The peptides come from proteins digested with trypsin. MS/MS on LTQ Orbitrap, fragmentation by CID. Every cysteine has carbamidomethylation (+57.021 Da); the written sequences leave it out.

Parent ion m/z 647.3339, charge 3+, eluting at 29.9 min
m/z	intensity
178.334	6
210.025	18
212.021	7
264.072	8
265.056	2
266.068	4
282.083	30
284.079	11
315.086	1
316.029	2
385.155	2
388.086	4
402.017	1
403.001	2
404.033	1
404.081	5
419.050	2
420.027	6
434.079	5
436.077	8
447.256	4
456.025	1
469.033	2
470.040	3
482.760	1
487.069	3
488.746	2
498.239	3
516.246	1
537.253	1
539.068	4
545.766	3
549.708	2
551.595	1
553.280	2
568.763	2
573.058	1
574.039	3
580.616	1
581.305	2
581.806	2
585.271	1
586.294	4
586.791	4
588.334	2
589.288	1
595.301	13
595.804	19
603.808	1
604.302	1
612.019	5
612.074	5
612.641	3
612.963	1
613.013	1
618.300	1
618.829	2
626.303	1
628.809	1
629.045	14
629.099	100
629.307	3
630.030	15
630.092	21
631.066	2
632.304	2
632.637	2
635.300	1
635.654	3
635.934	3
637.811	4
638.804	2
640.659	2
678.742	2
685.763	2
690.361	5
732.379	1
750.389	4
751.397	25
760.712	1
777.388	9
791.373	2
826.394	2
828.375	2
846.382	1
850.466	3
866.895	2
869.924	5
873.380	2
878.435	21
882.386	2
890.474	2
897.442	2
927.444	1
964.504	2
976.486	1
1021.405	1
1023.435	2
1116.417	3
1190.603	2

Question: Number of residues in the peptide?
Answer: Number of residues: 17.

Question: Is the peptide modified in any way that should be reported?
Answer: None.

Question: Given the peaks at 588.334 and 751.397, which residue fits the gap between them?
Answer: The observed gap, 163.063, agrees with the residue mass of tyrosine (Y), 163.063.

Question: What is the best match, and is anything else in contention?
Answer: {"ALSNNHIPENVYDNLVK": "99%"}

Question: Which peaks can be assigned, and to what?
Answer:
m/z 588.334: y5
m/z 751.397: y6 +Y
m/z 850.466: y7 +V
m/z 964.504: y8 +N
m/z 482.760: y8^2
m/z 1190.603: y10 +PE
m/z 595.804: y10^2
m/z 878.435: y15^2
m/z 750.389: b7
m/z 976.486: b9 +PE
m/z 488.746: b9^2
m/z 545.766: b10^2 +N
m/z 595.301: b11^2 +V
m/z 791.373: b14^2 +YDN
m/z 897.442: b16^2 +LV
m/z 869.924: y15-17^2
m/z 732.379: b7-18
m/z 537.253: b10-17^2
m/z 586.294: b11-18^2
m/z 586.791: b11-17^2

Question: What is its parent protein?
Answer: Oligopeptidase F (SAV1000, A0A0H3JQU5), residues 261 to 277.

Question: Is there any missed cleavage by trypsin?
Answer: It has none.